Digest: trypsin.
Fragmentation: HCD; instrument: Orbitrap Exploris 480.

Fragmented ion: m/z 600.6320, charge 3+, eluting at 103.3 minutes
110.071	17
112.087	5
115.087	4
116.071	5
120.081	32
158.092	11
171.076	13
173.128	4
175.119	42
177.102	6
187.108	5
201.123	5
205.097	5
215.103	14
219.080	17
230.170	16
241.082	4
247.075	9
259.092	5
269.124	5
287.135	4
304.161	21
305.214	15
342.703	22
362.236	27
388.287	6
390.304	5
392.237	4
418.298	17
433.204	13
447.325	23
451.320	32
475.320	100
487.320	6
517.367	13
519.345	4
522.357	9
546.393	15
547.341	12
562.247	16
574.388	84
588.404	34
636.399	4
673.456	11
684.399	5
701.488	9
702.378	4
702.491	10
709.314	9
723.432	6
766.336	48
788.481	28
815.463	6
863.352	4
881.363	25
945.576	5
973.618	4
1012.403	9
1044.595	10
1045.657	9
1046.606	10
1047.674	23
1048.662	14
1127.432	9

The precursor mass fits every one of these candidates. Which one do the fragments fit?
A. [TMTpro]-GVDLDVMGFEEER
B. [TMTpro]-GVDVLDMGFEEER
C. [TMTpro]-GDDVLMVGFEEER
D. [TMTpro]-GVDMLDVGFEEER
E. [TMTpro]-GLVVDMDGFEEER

Choice E ([TMTpro]-GLVVDMDGFEEER). Counting the matched b and y ions gives 7 for A, 9 for B, 7 for C, 7 for D and 14 for E.

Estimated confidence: 0.99
Annotated peaks: immonium R-17 (112.087), immonium F (120.081), y1-17 (158.092), y1 (175.119), int(GF-28) (177.102), int(VD-28) (187.108), int(GF) (205.097), int(VD) (215.103), int(DM-28) (219.080), int(EE-18) (241.082), int(DM) (247.075), int(EE) (259.092), y2-17 (287.135), y2 (304.161), whole tag (305.214), b1 (362.236), y3 (433.204), a2 (447.325), b2 (475.320), a3 (546.393), y4 (562.247), b3 (574.388), b4 (673.456), y5 (709.314), y6 (766.336), b5 (788.481), y7-18 (863.352), y7 (881.363), y8 (1012.403), y9 (1127.432)
Probably mixed in: [TMTpro]-IVALSSSLSNAK[TMTpro]/3 at m/z 600.04, with y1 (451.320), b2 (517.367), y2 (522.357), b3 (588.404), y3 (636.399), b4 (701.488), y4 (723.432)